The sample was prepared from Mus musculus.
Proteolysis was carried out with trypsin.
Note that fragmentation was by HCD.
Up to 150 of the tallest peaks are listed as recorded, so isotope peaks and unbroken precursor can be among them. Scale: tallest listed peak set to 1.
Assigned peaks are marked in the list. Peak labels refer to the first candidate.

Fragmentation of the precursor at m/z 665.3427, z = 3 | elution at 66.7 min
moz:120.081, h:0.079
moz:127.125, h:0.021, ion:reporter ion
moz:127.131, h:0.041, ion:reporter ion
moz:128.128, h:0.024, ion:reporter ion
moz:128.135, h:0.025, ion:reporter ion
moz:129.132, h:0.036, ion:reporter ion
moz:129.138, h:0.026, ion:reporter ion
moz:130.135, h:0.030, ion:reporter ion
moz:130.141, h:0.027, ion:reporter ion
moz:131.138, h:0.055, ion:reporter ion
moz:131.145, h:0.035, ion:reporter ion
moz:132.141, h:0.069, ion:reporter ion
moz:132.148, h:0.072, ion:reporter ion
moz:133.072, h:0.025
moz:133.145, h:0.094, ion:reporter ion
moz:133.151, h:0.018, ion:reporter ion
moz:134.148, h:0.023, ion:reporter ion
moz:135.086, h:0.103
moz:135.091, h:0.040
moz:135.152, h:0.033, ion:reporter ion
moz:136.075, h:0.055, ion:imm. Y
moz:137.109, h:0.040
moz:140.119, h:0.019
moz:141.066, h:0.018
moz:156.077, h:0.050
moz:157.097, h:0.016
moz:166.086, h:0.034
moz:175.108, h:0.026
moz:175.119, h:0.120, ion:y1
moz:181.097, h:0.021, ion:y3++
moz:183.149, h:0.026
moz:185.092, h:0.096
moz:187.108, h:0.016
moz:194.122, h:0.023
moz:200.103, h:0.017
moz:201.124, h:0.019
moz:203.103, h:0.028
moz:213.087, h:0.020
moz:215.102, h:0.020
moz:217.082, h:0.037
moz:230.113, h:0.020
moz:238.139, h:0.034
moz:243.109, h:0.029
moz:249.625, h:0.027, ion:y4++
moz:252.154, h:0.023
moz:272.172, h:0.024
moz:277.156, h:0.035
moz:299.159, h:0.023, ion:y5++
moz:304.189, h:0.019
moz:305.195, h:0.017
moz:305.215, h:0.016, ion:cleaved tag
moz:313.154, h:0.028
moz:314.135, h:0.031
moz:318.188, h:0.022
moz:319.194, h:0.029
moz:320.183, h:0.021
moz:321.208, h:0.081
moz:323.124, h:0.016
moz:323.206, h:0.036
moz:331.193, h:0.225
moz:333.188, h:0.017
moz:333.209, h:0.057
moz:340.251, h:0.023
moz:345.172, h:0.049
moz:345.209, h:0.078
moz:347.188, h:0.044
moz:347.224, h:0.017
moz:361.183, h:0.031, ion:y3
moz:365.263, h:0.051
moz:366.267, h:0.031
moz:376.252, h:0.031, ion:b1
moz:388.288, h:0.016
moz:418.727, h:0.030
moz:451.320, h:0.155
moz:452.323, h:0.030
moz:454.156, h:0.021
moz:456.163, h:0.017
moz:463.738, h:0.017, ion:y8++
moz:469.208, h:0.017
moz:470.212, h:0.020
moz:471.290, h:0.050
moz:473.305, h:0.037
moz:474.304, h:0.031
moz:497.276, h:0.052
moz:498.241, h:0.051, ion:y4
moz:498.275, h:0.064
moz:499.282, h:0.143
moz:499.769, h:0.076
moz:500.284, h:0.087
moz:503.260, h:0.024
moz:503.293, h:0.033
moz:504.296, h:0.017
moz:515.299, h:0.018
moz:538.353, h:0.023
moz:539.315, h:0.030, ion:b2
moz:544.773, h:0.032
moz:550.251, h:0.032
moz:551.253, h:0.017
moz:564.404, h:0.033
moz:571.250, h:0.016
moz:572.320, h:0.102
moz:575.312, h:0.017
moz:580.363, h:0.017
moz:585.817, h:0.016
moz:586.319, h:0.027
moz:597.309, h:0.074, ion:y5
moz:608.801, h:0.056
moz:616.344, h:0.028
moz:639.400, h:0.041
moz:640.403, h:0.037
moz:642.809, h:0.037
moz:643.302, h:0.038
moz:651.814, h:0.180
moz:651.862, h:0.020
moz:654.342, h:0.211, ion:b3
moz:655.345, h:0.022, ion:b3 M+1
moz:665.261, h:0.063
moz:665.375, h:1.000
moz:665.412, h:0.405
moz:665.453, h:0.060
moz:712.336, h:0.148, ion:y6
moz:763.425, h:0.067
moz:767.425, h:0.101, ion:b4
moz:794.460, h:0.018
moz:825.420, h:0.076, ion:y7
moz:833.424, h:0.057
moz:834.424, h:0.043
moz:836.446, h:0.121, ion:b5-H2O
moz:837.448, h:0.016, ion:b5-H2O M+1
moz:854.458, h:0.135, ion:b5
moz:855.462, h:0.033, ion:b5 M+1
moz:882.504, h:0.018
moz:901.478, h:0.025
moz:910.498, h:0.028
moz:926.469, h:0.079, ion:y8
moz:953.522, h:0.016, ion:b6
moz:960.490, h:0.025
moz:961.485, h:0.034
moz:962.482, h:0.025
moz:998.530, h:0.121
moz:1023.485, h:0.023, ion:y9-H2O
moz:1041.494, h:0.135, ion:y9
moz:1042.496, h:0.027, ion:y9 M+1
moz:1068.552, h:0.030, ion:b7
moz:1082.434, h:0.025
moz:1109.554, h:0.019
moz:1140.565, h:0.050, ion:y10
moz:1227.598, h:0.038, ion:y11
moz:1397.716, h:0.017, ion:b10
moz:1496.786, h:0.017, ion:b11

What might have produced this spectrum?
[+304.2071]-AYDLSVDTLDVHADR
Chance of being right: 99%
Not ruled out: none close

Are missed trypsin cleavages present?
None.

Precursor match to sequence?
The deviation from the calculated m/z of 665.3432 is -0.7 ppm.